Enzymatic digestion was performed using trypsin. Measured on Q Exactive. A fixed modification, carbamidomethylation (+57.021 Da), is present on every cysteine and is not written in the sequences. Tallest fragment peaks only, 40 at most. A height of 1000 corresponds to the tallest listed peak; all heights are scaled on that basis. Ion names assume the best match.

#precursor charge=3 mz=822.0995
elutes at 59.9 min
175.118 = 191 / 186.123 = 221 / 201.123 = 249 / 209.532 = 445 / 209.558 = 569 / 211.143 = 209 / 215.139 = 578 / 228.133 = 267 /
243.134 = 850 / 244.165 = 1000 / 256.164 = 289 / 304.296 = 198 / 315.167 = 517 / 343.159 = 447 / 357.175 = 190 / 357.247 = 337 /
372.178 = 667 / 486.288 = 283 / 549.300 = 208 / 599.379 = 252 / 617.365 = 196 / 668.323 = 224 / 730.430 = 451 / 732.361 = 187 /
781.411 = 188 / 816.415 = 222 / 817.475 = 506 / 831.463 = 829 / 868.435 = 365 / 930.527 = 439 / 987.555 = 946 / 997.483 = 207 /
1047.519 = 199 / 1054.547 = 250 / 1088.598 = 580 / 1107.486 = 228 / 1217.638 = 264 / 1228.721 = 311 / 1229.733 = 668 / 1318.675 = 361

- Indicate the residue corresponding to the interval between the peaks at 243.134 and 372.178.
  That is a gap of 129.044, so it matches glutamate (E) (residue mass 129.043).

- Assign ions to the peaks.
  244.165 y2 +PK | 357.247 y3 +L | 486.288 y4 +E | 599.379 y5 +I | 730.430 y6 +M | 831.463 y7 +T | 930.527 y8 +V | 987.555 y9 +G | 1088.598 y10 +T | 1217.638 y11 +E | 1318.675 y12 +T | 243.134 b2 +IE | 372.178 b3 +E | 668.323 b7-H2O | 781.411 b8-H2O | 868.435 b9-H2O | 215.139 a2 | 816.415 parent-NH3³⁺ | 201.123 internal-SI | 211.143 internal-LP | 228.133 internal-LGG | 315.167 internal-LGGS | 357.175 internal-ELGG

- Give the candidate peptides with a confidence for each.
  IEELGGSISFLTETGVTMIELPK, probability 99%

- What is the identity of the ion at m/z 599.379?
  m/z 599.379 corresponds to y5, i.e. the last 5 residues (IELPK), charge 1+.

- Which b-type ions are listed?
  b2 and b3.

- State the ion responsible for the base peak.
  m/z: 244.165 | Ion: y2 | Description: the last 2 residues (PK), charge 1+

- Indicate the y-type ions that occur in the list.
  y2, y3, y4, y5, y6, y7, y8, y9, y10, y11 and y12.